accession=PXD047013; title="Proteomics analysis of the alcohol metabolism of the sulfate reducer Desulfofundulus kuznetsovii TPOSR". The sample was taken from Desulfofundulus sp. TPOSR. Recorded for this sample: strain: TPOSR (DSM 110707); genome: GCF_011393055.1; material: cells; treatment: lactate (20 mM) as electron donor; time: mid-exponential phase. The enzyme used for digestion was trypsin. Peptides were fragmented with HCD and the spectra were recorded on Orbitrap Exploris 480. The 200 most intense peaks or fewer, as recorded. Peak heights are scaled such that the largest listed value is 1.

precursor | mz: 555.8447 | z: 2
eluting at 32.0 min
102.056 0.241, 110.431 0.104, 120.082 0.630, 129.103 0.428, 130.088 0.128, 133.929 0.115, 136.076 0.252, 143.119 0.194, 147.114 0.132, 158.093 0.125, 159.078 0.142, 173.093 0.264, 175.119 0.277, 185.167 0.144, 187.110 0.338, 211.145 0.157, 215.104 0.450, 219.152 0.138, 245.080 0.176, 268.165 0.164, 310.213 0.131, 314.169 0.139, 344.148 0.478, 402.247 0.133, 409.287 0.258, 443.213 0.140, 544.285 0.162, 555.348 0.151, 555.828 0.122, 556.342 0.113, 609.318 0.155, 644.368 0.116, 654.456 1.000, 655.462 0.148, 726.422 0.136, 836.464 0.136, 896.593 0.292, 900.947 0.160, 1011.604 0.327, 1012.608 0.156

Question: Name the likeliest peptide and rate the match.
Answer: VDELPLVVVK
Probability: 0.99

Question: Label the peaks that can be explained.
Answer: [(102.056, "E immonium"), (129.103, "y1-H2O"), (130.088, "y1-NH3"), (147.114, "y1"), (187.110, "a2"), (215.104, "b2"), (310.213, "int PLV"), (344.148, "b3"), (654.456, "y6"), (655.462, "y6 iso1"), (896.593, "y8"), (1011.604, "y9"), (1012.608, "y9 iso1")]

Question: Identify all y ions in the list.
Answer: y1, y6, y8 and y9.

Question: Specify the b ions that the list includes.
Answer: b2 and b3.